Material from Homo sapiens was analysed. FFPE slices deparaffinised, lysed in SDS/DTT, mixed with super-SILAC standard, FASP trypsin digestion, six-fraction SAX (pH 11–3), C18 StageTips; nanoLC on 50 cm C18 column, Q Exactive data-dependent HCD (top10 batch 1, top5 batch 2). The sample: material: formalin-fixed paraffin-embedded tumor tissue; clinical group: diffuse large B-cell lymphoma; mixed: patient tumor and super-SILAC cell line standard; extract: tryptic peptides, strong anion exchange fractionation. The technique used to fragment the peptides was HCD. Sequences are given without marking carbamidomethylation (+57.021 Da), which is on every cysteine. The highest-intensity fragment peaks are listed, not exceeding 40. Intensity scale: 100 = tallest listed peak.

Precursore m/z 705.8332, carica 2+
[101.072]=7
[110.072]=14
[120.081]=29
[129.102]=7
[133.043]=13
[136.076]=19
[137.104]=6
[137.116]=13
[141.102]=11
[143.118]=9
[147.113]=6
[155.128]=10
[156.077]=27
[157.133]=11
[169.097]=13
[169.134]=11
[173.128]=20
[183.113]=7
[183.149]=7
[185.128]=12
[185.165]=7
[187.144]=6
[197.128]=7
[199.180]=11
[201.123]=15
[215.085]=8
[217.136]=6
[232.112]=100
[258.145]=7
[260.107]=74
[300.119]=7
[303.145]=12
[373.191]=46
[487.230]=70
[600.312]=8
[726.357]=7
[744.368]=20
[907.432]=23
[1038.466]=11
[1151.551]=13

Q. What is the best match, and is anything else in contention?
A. CVLMYGSLPSFH (confidence 0.99)

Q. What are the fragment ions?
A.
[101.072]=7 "?"
[110.072]=14 "Imm-H"
[120.081]=29 "Imm-F"
[129.102]=7 "?"
[133.043]=13 "a(1)+"
[136.076]=19 "Imm-Y"
[137.104]=6 "?"
[137.116]=13 "?"
[141.102]=11 "?"
[143.118]=9 "?"
[147.113]=6 "?"
[155.128]=10 "?"
[156.077]=27 "y(1)+"
[157.133]=11 "?"
[169.097]=13 "?"
[169.134]=11 "?"
[173.128]=20 "internal SL-CO"
[183.113]=7 "internal SL-H2O"
[183.149]=7 "?"
[185.128]=12 "?"
[185.165]=7 "?"
[187.144]=6 "?"
[197.128]=7 "?"
[199.180]=11 "?"
[201.123]=15 "internal SL"
[215.085]=8 "?"
[217.136]=6 "?"
[232.112]=100 "a(2)+"
[258.145]=7 "internal GSL"
[260.107]=74 "b(2)+"
[300.119]=7 "?"
[303.145]=12 "y(2)+"
[373.191]=46 "b(3)+"
[487.230]=70 "y(4)+"
[600.312]=8 "y(5)+"
[726.357]=7 "y(7)-H2O+"
[744.368]=20 "y(7)+"
[907.432]=23 "y(8)+"
[1038.466]=11 "y(9)+"
[1151.551]=13 "y(10)+"

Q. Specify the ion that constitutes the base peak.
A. At m/z 232.112 the ion is a(2)+, which denotes the first 2 residues (CV), charge 1+, minus CO.

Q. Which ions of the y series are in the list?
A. y1, y2, y4, y5, y7, y8, y9 and y10.

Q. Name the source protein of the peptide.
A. Nucleolar protein 14 (NOP14, P78316), residues 698 to 709.

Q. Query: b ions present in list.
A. b2 and b3.